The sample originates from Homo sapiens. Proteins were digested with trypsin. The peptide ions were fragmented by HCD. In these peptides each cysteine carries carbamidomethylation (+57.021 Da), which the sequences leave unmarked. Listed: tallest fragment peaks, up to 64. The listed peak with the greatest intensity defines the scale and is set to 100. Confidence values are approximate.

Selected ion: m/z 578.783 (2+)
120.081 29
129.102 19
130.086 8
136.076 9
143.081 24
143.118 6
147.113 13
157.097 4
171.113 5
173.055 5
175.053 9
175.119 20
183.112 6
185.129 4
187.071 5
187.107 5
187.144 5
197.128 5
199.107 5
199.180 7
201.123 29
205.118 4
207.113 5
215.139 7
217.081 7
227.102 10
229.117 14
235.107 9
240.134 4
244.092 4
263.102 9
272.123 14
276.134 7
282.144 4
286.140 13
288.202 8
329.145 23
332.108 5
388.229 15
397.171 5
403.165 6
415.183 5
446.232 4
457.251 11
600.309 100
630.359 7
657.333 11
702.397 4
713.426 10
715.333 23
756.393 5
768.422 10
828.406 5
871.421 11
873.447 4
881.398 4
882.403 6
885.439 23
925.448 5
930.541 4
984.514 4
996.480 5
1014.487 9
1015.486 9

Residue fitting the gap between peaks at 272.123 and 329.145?
Here the gap is 57.022, a match for glycine (G) with its residue mass of 57.021.

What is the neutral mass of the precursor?
M = (m/z − 1.00728) × 2 = 1155.551 Da.

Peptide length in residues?
A total of 10 residues.

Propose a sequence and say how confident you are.
1. [Carbamyl]-VEGLDPDNVR	high

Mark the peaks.
y1 +R 175.12, y3 +NV 388.23, y5 +PD 600.31, y6 +D 715.33, y8 +GL 885.44, y9 +E 1014.49, b1 +[Carbamyl]-V 143.08, b2 +E 272.12, b3 +G 329.15, y9-H2O 996.48, GLD internal 286.14, EGLD internal 415.18, y9 iso1 1015.49

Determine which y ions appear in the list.
y1, y3, y5, y6, y8 and y9.

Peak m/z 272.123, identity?
m/z 272.123 corresponds to b2, i.e. the first 2 residues (VE), charge 1+.